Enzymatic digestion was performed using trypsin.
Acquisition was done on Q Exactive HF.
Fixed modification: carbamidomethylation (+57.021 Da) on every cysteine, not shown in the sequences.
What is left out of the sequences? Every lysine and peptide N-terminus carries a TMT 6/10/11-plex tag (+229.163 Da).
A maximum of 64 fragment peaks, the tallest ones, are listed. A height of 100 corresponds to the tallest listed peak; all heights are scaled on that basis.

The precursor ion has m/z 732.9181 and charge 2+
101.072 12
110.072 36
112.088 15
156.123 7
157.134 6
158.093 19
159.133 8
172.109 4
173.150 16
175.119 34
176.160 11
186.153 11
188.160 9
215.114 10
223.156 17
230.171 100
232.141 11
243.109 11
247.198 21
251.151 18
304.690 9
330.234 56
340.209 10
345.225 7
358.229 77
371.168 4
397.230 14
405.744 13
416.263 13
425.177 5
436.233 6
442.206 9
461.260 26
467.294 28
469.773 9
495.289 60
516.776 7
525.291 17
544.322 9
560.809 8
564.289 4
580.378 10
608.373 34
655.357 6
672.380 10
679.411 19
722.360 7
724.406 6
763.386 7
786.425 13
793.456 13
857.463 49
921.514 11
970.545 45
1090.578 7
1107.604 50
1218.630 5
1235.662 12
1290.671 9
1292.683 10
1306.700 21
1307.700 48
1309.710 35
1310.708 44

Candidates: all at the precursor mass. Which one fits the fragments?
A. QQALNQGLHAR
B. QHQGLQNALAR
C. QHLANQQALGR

(C)
Series b and y, matched ions: 3 for A, 11 for B and 20 for C.

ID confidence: confident
What each peak is: y1+ at 175.119 | y2+ at 232.141 | y3+ at 345.225 | y4+ at 416.263 | y5+ at 544.322 | y6+ at 672.380 | y7+ at 786.425 | y8+ at 857.463 | y9+ at 970.545 | y10+ at 1107.604 | b1+ at 358.229 | b2+ at 495.289 | b3+ at 608.373 | b4+ at 679.411 | b5+ at 793.456 | b5++ at 397.230 | b6+ at 921.514 | b6++ at 461.260 | b7++ at 525.291 | b8++ at 560.809 | y1-NH3+ at 158.093 | y2-NH3+ at 215.114 | y6-NH3+ at 655.357 | y10-NH3+ at 1090.578 | b7-NH3++ at 516.776 | a1+ at 330.234 | a2+ at 467.294 | a3+ at 580.378 | precursor-NH3++ at 724.406 | int HL-CO at 223.156 | int NQ at 243.109 | int HL at 251.151 | int NQQ at 371.168 | int HLAN at 436.233 | int ANQQ at 442.206 | immonium Q at 101.072 | immonium H at 110.072 | immonium R-NH3 at 112.088 | whole tag at 230.171